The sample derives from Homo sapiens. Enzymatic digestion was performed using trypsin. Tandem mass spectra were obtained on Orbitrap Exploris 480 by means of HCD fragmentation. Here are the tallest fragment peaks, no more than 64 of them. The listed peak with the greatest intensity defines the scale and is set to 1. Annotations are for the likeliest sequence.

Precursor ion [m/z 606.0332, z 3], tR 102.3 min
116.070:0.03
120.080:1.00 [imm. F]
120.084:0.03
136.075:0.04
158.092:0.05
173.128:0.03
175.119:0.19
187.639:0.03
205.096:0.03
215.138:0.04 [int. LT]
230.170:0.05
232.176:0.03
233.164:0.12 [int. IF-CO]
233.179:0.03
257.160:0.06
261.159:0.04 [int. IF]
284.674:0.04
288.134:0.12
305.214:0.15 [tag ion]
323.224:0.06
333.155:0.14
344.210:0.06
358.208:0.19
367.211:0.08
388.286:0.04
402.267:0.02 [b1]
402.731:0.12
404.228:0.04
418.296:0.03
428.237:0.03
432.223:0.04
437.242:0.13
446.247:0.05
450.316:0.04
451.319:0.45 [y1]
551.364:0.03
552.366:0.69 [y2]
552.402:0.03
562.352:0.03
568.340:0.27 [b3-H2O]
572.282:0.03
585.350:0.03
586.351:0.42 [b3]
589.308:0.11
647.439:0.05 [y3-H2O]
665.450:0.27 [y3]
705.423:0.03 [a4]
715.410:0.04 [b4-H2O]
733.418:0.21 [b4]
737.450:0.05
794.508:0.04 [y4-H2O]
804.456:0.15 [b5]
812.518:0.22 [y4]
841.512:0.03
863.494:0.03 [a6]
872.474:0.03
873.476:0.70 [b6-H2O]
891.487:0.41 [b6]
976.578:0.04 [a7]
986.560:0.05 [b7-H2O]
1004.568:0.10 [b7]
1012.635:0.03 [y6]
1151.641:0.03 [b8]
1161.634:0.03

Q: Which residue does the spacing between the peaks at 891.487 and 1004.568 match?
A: The difference is 113.081, which corresponds to leucine or isoleucine (L/I), residue mass 113.084.

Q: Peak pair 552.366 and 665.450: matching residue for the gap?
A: Measured gap 113.084 versus residue mass 113.084: a match to leucine or isoleucine (L/I).

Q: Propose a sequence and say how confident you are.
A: (tmtpro)-PPSFASIFLTK(tmtpro) [99%]

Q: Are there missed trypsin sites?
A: No.

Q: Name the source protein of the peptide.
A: Immunoglobulin heavy constant mu (IGHM, P01871), residues 228 to 238 (not unique: other genes encoding it, 1).

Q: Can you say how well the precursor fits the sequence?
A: Theory gives m/z 606.0337; the error is then -0.8 ppm.